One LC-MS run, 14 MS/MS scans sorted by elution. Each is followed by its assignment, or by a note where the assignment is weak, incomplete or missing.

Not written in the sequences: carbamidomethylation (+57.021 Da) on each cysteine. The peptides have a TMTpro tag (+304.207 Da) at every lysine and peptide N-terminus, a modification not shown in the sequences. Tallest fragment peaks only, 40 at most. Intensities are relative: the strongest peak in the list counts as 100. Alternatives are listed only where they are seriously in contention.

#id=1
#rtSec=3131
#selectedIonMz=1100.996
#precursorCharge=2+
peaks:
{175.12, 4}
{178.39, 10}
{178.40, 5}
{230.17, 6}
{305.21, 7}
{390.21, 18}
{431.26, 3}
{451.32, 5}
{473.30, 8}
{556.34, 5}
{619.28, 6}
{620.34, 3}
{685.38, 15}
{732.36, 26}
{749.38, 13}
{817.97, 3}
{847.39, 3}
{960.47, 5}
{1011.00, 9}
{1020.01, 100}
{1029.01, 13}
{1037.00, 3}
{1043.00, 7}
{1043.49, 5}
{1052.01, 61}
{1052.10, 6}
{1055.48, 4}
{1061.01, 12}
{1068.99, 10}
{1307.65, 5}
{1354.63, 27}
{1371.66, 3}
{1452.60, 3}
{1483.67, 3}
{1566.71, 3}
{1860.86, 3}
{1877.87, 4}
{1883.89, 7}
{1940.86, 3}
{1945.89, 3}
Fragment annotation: 175.12 -> y1, 390.21 -> y4, 619.28 -> y7, 732.36 -> y8, 847.39 -> y9, 960.47 -> y10, 1452.60 -> y15, 473.30 -> b2, 620.34 -> b3, 749.38 -> b4, 1483.67 -> y16-98, 556.34 -> b3-64, 685.38 -> b4-64, 1371.66 -> b11-98, 1052.01 -> parent-98^2+, 1068.99 -> parent-64^2+, 305.21 -> tag ion
Matches:
#1 PAM(ox)EPGNGS(ph)LDLGGDSAGR, probability 0.99
Cleavages seen: 9 of 18; Species: Homo sapiens; Measured neutral mass: 2199.977 Da; Order not fixed by the main ion series: P1-A2, P5-S9, G13-D15, S16-G18

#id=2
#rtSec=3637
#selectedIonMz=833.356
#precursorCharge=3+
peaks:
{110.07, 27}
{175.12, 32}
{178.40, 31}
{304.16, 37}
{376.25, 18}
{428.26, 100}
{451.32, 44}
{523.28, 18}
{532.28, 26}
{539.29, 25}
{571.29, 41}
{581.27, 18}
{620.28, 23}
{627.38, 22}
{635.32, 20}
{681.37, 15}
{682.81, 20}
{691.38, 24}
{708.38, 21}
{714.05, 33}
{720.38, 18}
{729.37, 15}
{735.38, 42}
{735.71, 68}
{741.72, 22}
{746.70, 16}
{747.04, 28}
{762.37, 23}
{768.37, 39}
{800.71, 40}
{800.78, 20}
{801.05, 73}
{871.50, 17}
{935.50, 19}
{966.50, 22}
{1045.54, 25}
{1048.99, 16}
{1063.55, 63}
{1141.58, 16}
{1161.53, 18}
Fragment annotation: 175.12 -> y1, 428.26 -> y4, 1161.53 -> y11, 581.27 -> y11^2+, 376.25 -> b1, 523.28 -> b2, 681.37 -> y7-98, 966.50 -> y10-98, 1063.55 -> y11-98, 532.28 -> y11-98^2+, 691.38 -> b4-98, 935.50 -> b6-98, 620.28 -> b8-98^2+, 110.07 -> imm. H
Matches:
#1 AM(ox)VS(ph)PFHS(ph)PPSTPSS(ph)PGVR, probability 0.80
#2 AM(ox)VS(ph)PFHS(ph)PPSTPS(ph)SPGVR, probability 0.15
Species: Homo sapiens; Measured neutral mass: 2497.046 Da

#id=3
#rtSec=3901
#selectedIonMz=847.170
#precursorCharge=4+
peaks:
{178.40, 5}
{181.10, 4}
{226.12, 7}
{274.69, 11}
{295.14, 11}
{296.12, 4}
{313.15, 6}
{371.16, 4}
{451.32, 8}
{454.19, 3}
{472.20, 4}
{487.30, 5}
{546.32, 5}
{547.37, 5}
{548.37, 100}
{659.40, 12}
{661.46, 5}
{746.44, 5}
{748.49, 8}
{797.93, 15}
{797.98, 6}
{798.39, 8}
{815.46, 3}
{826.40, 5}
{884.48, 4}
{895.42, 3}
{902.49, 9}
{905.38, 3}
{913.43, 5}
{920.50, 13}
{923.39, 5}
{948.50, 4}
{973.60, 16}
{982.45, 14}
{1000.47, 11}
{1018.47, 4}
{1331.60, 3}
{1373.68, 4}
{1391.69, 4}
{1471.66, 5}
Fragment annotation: 451.32 -> y1, 548.37 -> y2, 274.69 -> y2^2+, 661.46 -> y3, 748.49 -> y4, 973.60 -> y6, 487.30 -> y6^2+, 948.50 -> y15^2+, 1018.47 -> b7, 1331.60 -> b10, 546.32 -> b3-98, 659.40 -> b4-98, 746.44 -> b5-98, 826.40 -> b5-18, 913.43 -> b6-18, 920.50 -> b7-98, 1000.47 -> b7-18, 1391.69 -> b12-98, 1471.66 -> b12-18, 226.12 -> internal PQ, 295.14 -> internal PQS-18, 313.15 -> internal PQS, 371.16 -> internal PSEG, 472.20 -> internal PSEGT
Matches:
#1 TAS(ph)ISSSPSEGTPTVGSYGCTPQSLPK at M+1, probability 0.70
#2 T(ph)ASISSSPSEGTPTVGSYGCTPQSLPK at M+1, probability 0.15
Species: Homo sapiens; Measured neutral mass: 3384.651 Da (M+1 peak)

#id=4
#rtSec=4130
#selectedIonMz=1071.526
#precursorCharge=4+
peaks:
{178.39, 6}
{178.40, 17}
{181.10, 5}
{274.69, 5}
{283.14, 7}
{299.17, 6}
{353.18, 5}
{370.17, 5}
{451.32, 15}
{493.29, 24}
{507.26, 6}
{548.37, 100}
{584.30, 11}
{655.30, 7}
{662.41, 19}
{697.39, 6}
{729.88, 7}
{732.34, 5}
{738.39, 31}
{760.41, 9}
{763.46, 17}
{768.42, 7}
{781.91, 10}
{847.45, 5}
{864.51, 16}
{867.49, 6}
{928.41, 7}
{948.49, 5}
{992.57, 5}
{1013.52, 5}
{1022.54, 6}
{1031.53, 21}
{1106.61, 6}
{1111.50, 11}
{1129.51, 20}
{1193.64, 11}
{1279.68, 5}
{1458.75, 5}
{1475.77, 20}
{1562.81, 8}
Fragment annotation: 451.32 -> y1, 548.37 -> y2, 274.69 -> y2^2+, 662.41 -> y3, 763.46 -> y4, 864.51 -> y5, 992.57 -> y6, 1106.61 -> y7, 1193.64 -> y8, 1475.77 -> y11, 738.39 -> y11^2+, 1562.81 -> y12, 781.91 -> y12^2+, 493.29 -> b2, 1458.75 -> y11-17, 729.88 -> y11-17^2+, 760.41 -> b5-98, 847.45 -> b6-98, 948.49 -> b7-98, 1129.51 -> b8-98, 283.14 -> internal PGQ, 299.17 -> internal LGQ, 370.17 -> internal QSPG, 584.30 -> internal PTSLGQ
Matches:
#1 STPS(ph)TSTT(ph)PTATQPTSLGQLAVQSPGQSNQTTNPK at M+1, probability 0.30
#2 STPSTS(ph)TT(ph)PTATQPTSLGQLAVQSPGQSNQTTNPK at M+1, probability 0.15
#3 STPST(ph)STT(ph)PTATQPTSLGQLAVQSPGQSNQTTNPK at M+1, probability 0.10
#4 STPSTST(ph)T(ph)PTATQPTSLGQLAVQSPGQSNQTTNPK at M+1, probability 0.05
#5 another sequence or form, probability 0.40
Measured neutral mass: 4282.075 Da (M+1 peak)

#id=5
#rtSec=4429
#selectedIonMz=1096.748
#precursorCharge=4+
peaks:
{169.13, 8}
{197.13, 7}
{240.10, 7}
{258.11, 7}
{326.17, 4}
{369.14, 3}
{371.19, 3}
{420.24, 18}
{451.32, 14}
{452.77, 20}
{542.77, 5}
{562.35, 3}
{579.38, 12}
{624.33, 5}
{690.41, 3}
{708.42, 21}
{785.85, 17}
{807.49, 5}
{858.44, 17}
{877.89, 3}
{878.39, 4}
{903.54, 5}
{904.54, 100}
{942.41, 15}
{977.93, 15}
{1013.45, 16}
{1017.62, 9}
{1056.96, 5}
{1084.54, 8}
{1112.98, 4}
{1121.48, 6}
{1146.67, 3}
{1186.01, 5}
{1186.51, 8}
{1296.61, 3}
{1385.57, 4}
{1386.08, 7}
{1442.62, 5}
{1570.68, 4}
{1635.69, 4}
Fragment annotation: 451.32 -> y1, 579.38 -> y2, 708.42 -> y3, 807.49 -> y4, 904.54 -> y5, 452.77 -> y5^2+, 1017.62 -> y6, 1146.67 -> y7, 420.24 -> b1, 624.33 -> b3, 858.44 -> b5, 1084.54 -> b7, 542.77 -> b7^2+, 1296.61 -> b9, 1570.68 -> b11, 785.85 -> b11^2+, 562.35 -> y2-17, 690.41 -> y3-18, 1385.57 -> b23-98^2+, 169.13 -> internal PV-28, 197.13 -> internal PV, 240.10 -> internal EQ-18, 258.11 -> internal EQ, 326.17 -> internal PVE, 371.19 -> internal IEQ, 1386.08 -> b23-98^2+ M+1
Matches:
#1 N(deam)GFPHPEPDCNPS(ph)EAASEESNSEIEQEIPVEQK, probability 0.90
Cleavages seen: 13 of 32; Species: Homo sapiens; Measured neutral mass: 4382.963 Da; Order not fixed by the main ion series: G2-F3, P4-H5, P6-E7, P8-D9, C10-N11, P12-Q26

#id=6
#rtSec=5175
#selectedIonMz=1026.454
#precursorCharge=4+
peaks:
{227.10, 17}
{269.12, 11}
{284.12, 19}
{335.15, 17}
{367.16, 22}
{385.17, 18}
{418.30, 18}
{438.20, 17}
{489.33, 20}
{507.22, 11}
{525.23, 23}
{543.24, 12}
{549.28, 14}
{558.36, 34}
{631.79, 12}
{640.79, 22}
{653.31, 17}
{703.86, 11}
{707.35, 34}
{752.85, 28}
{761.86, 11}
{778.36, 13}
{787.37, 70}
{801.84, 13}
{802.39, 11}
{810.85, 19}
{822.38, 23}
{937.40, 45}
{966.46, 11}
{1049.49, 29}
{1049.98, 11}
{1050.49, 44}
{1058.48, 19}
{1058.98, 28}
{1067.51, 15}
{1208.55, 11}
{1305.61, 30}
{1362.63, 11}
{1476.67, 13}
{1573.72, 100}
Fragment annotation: 335.15 -> y2, 549.28 -> y4, 707.35 -> y6, 822.38 -> y7, 937.40 -> y8, 1050.49 -> y9, 1208.55 -> y11, 1305.61 -> y12, 653.31 -> y12^2+, 1362.63 -> y13, 1476.67 -> y15, 1573.72 -> y16, 787.37 -> y16^2+, 1058.48 -> y22^2+, 418.30 -> b1, 489.33 -> b2, 778.36 -> y16-18^2+, 1049.98 -> y22-17^2+, 558.36 -> b3-98, 966.46 -> b7-98, 1067.51 -> b8-98, 227.10 -> internal PE, 269.12 -> internal PGGG, 284.12 -> internal PEG, 385.17 -> internal PEGT, 543.24 -> internal PEGTSA, 1058.98 -> y22^2+ M+1
Matches:
#1 LAS(ph)PSGS(ph)TSS(ph)GLEVVAPEGTSAPGGGPGTLDDSATICR, probability 0.40
#2 LAS(ph)PSGS(ph)TS(ph)SGLEVVAPEGTSAPGGGPGTLDDSATICR, probability 0.40
#3 another sequence or form, probability 0.20
Measured neutral mass: 4101.787 Da

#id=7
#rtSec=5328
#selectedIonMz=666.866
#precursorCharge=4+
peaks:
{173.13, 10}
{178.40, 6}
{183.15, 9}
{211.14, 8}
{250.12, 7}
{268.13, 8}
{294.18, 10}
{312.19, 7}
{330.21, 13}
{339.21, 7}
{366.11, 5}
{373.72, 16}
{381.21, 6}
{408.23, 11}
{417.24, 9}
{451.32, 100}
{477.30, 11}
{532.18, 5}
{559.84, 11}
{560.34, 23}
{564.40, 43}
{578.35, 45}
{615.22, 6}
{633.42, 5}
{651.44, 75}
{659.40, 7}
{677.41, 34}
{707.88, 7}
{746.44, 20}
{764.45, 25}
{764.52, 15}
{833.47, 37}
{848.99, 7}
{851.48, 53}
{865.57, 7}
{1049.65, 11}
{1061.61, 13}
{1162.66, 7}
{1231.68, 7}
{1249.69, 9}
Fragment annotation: 451.32 -> y1, 564.40 -> y2, 651.44 -> y3, 764.52 -> y4, 865.57 -> y5, 1049.65 -> y7, 707.88 -> y10^2+, 477.30 -> b2, 578.35 -> b3, 677.41 -> b4, 764.45 -> b5, 851.48 -> b6, 1061.61 -> b8, 1162.66 -> b9, 1249.69 -> b10, 633.42 -> y3-18, 559.84 -> y8-98^2+, 560.34 -> b3-18, 659.40 -> b4-18, 746.44 -> b5-18, 833.47 -> b6-18, 1231.68 -> b10-18, 183.15 -> internal PL-28, 211.14 -> internal PL, 294.18 -> internal PLT-18, 312.19 -> internal PLT, 366.11 -> internal PTS(ph)
Matches:
#1 TATVSSPLTSPTS(ph)PSTLSLK at M+1, probability 0.95
Cleavages seen: 14 of 19; Species: Homo sapiens; Measured neutral mass: 2663.435 Da (M+1 peak); Order not fixed by the main ion series: T1-A2, P7-L8, P11-S13, P14-S15

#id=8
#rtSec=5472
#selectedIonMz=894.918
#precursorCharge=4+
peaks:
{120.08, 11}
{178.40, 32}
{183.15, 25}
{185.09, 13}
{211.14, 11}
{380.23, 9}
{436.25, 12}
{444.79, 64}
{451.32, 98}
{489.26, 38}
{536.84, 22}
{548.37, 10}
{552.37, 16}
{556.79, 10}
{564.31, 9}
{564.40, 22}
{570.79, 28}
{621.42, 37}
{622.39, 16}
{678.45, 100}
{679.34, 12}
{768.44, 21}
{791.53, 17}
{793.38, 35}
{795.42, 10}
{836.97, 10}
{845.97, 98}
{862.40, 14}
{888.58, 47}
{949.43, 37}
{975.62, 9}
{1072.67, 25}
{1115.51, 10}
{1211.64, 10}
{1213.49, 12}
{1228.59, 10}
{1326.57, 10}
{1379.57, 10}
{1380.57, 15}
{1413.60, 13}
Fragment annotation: 451.32 -> y1, 564.40 -> y2, 621.42 -> y3, 678.45 -> y4, 791.53 -> y5, 888.58 -> y6, 444.79 -> y6^2+, 975.62 -> y7, 1072.67 -> y8, 536.84 -> y8^2+, 436.25 -> b1, 564.31 -> b2, 679.34 -> b3, 793.38 -> b4, 862.40 -> b5-98, 949.43 -> b6-98, 1213.49 -> b8-18, 1326.57 -> b9-18, 1413.60 -> b10-18, 183.15 -> internal PL-28, 185.09 -> internal SP, 211.14 -> internal PL, 120.08 -> imm. F
Matches:
#1 MQN(deam)NS(ph)SPSISPNTSFTSDGS(ph)PSPLGGIK, probability 0.80
#2 MQNN(deam)S(ph)SPSISPNTSFTSDGS(ph)PSPLGGIK, probability 0.05
Species: Homo sapiens; Measured neutral mass: 3575.643 Da

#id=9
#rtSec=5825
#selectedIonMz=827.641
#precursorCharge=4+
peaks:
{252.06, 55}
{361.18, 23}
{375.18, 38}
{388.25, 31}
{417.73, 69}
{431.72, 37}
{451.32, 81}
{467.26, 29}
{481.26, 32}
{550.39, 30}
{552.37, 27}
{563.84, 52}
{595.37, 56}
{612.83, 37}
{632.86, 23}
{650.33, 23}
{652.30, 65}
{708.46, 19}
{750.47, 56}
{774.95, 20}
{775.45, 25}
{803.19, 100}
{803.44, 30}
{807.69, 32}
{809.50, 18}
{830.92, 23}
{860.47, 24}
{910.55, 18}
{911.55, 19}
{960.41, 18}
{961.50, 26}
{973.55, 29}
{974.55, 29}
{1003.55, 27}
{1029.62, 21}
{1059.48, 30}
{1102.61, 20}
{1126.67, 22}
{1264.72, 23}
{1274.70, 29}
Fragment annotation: 451.32 -> y1, 552.37 -> y2, 750.47 -> y4, 612.83 -> y8^2+, 960.41 -> b5, 1059.48 -> b6, 1029.62 -> y7-98, 1126.67 -> y8-98, 563.84 -> y8-98^2+, 652.30 -> b3-98, 961.50 -> b6-98
Matches:
#1 T(ph)PS(ph)PLVLEGTIEQSS(ph)PPLS(ph)PTTK, probability 0.50
#2 T(ph)PS(ph)PLVLEGT(ph)IEQSSPPLS(ph)PTTK, probability 0.20
#3 T(ph)PS(ph)PLVLEGTIEQS(ph)SPPLS(ph)PTTK, probability 0.15
Species: Homo sapiens; Measured neutral mass: 3306.535 Da

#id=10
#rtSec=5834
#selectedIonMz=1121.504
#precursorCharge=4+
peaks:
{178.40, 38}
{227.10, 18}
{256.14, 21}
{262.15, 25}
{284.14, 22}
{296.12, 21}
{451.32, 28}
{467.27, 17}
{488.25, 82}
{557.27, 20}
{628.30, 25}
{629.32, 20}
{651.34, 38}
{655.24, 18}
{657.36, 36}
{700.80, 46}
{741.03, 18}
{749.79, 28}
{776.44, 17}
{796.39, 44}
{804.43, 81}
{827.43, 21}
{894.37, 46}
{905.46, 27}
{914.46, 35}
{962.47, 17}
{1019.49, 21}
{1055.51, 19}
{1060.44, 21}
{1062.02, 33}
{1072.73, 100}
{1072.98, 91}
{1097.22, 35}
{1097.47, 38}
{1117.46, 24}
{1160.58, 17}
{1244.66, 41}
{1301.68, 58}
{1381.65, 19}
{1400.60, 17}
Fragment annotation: 262.15 -> y2, 488.25 -> y4, 655.24 -> y5, 894.37 -> y8, 749.79 -> y13^2+, 657.36 -> b3, 804.43 -> b4, 1244.66 -> b8, 1301.68 -> b9, 651.34 -> b9^2+, 827.43 -> b13^2+, 914.46 -> b15^2+, 557.27 -> y5-98, 628.30 -> y6-98, 796.39 -> y8-98, 1060.44 -> y10-98, 1117.46 -> y11-98, 1400.60 -> y13-98, 700.80 -> y13-98^2+, 905.46 -> b15-18^2+, 1062.02 -> b18-98^2+, 776.44 -> a4, 227.10 -> internal PE, 256.14 -> internal PW-28, 284.14 -> internal PW
Matches:
#1 QSHFPETLGPPSASSPES(ph)PVLAASPEPWGPS(ph)PAAS(ph)PESR, probability 0.40
#2 QSHFPETLGPPSASS(ph)PESPVLAASPEPWGPS(ph)PAAS(ph)PESR, probability 0.30
#3 QSHFPETLGPPSAS(ph)SPESPVLAASPEPWGPS(ph)PAAS(ph)PESR, probability 0.10
#4 QSHFPETLGPPSASSPESPVLAAS(ph)PEPWGPS(ph)PAAS(ph)PESR, probability 0.10
#5 another sequence or form, probability 0.10
Species: Homo sapiens; Measured neutral mass: 4481.987 Da

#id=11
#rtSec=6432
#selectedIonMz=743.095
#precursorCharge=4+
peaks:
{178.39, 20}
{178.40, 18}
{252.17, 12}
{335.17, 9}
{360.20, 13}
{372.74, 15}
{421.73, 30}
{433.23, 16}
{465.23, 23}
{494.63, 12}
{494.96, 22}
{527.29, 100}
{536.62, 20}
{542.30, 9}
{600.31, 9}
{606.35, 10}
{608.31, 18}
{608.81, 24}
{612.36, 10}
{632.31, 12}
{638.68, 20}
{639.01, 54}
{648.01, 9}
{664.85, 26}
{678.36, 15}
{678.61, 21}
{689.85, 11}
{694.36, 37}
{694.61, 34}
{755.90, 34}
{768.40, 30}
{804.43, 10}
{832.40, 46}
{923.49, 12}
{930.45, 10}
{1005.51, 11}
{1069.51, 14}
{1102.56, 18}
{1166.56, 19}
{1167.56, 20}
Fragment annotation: 360.20 -> y3, 832.40 -> y7, 465.23 -> y8^2+, 421.73 -> b4^2+, 608.31 -> b7^2+, 664.85 -> b8^2+, 542.30 -> y5-64, 768.40 -> y7-64, 433.23 -> y8-64^2+, 1166.56 -> y11-98, 632.31 -> y12-98^2+, 372.74 -> b4-98^2+, 755.90 -> b10-98^2+, 804.43 -> b11-98^2+, 608.81 -> b7^2+ M+1, 1167.56 -> y11-98 M+1
Matches:
#1 LTRS(ph)PFEIIS(ph)PPAS(ph)PPEM(ox)VGQR, probability 0.80
#2 LT(ph)RSPFEIIS(ph)PPAS(ph)PPEM(ox)VGQR, probability 0.10
Species: Homo sapiens; Measured neutral mass: 2968.351 Da

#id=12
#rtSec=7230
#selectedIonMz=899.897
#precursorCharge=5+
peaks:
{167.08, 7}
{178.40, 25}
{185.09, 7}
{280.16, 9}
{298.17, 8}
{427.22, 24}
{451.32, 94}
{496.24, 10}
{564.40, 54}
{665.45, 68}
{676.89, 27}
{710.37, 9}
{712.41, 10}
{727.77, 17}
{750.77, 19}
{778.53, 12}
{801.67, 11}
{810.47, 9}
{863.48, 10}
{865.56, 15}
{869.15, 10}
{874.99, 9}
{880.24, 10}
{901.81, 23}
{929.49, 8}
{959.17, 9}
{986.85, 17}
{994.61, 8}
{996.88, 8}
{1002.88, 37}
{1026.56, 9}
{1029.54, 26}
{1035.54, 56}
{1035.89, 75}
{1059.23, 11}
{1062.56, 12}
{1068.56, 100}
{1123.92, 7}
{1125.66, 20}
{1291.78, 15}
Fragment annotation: 451.32 -> y1, 564.40 -> y2, 665.45 -> y3, 778.53 -> y4, 865.56 -> y5, 994.61 -> y6, 1291.78 -> y9, 676.89 -> b10^2+, 712.41 -> b11^2+, 810.47 -> b13^2+, 874.99 -> b14^2+, 727.77 -> b15^3+, 901.81 -> b19^3+, 959.17 -> b21^3+, 1035.54 -> b23^3+, 1068.56 -> b24^3+, 1125.66 -> b16-98^2+, 167.08 -> internal SP-18, 185.09 -> internal SP, 280.16 -> internal SPL-18, 298.17 -> internal SPL, 427.22 -> internal PSLE
Matches:
#1 TASPLPLRPDAPVEKS(ph)PEETATQVPSLESLTLK at M+1, probability 0.85
#2 TASPLPLRPDAPVEKS(ph)PEETATQ(deam)VPSLESLTLK, probability 0.05
#3 TASPLPLRPDAPVEKSPEETAT(ph)QVPSLESLTLK at M+1, probability 0.05
Cleavages seen: 15 of 32; Species: Homo sapiens; Measured neutral mass: 4494.449 Da (M+1 peak); Order not fixed by the main ion series: T1-D10, P12-V13, S16-E19, T20-A21, T22-Q23, P25-L27

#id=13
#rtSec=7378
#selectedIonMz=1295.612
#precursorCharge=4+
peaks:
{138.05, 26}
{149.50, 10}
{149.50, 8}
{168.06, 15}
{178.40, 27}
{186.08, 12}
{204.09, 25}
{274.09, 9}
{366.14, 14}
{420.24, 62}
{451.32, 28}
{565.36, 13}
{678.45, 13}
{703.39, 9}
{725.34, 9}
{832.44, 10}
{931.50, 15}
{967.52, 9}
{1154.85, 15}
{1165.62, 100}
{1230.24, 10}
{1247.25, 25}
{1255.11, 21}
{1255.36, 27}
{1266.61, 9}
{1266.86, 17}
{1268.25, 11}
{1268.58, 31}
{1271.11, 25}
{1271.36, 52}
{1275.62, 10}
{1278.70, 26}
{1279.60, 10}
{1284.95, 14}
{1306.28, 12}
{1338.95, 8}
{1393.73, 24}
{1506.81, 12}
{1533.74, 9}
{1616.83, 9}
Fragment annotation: 451.32 -> y1, 565.36 -> y2, 678.45 -> y3, 967.52 -> y5, 1165.62 -> y7, 1278.70 -> y8, 1393.73 -> y9, 1506.81 -> y10, 420.24 -> b1, 703.39 -> b4, 832.44 -> b5, 931.50 -> b6, 1275.62 -> b9, 1616.83 -> b12
Matches:
#1 DPSVEVTQDLIDESEEERFEEM(ox)PETS(ph)HLIDLPTCELNK at M+1, probability 0.40
#2 DPSVEVTQDLIDES(ph)EEERFEEM(ox)PETSHLIDLPTCELNK at M+1, probability 0.35
#3 DPSVEVTQDLIDESEEERFEEM(ox)PET(ph)SHLIDLPTCELNK at M+1, probability 0.15
Species: Homo sapiens; Measured neutral mass: 5178.419 Da (M+1 peak)

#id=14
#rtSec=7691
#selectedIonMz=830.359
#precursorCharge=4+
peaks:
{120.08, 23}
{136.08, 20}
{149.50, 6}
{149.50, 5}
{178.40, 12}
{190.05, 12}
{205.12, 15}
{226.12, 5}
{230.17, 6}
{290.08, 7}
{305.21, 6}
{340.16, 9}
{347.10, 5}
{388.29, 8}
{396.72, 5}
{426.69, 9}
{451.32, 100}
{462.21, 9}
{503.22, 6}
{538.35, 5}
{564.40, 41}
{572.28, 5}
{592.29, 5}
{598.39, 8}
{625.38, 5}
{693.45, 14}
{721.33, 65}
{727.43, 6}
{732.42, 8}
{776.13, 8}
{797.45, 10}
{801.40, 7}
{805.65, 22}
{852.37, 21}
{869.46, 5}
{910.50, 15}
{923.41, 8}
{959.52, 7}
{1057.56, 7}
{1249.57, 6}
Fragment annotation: 205.12 -> y2, 592.29 -> b3, 721.33 -> b4, 852.37 -> b5, 923.41 -> b6, 1249.57 -> y24-98^2+, 120.08 -> imm. F, 136.08 -> imm. Y, 305.21 -> tag ion
Matches:
#1 DDGEMAAAGTFLHPFPSESYS(ph)PGMTMSV at M+2, probability 0.35
#2 DDGEMAAAGTFLHPFPSESY(ph)SPGMTMSV at M+2, probability 0.05
#3 DDGEMAAAGTFLHPFPSES(ph)YSPGMTMSV at M+2, probability 0.05
#4 DDGEMAAAGTFLHPFPS(ph)ESYSPGMTMSV at M+2, probability 0.05
#5 another sequence or form, probability 0.50
Measured neutral mass: 3317.407 Da (M+2 peak)

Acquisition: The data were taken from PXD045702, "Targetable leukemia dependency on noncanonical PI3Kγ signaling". The sample comes from Homo sapiens. Conditions of this sample: extract: phosphopeptide enrichment (Fe-NTA). The digestion used trypsin. For these measurements the instrument was Orbitrap Fusion Lumos and fragmentation was done by HCD.